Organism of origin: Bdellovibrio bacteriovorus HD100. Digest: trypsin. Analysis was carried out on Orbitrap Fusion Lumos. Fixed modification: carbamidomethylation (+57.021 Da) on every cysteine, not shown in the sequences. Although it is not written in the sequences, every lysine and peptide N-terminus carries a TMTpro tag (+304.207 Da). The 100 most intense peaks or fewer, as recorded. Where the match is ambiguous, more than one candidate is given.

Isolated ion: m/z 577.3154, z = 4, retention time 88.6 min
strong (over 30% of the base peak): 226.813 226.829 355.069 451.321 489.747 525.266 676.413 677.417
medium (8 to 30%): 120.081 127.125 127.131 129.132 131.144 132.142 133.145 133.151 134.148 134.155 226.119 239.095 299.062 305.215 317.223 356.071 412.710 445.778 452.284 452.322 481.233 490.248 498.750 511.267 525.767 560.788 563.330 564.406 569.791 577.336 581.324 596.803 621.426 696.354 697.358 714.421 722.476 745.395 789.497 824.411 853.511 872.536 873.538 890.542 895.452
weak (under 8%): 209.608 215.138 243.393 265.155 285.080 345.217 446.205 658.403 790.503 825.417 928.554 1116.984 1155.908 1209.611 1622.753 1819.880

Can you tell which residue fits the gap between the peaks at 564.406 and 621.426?
The step is 57.020; glycine (G) has residue mass 57.021 and matches it.

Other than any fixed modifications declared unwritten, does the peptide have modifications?
Modifications to report: none.

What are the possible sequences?
FEDQATAAAMLMTGIK - confident

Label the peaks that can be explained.
- imm(F), 120.081
- reporter ion, 127.125
- reporter ion, 127.131
- reporter ion, 129.132
- reporter ion, 131.144
- reporter ion, 132.142
- reporter ion, 133.145
- reporter ion, 133.151
- reporter ion, 134.148
- reporter ion, 134.155
- cleaved tag, 305.215
- y1, 451.321
- b1, 452.284
- y1 M+1, 452.322
- y2, 564.406
- b2, 581.324
- y3, 621.426
- b3, 696.354
- b3 M+1, 697.358
- y4, 722.476
- b4, 824.411
- b4 M+1, 825.417
- y5, 853.511
- b5, 895.452
- b9, 1209.611

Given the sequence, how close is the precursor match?
m/z (calc) = 577.3150; error = +0.8 ppm.

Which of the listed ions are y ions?
y1, y2, y3, y4 and y5.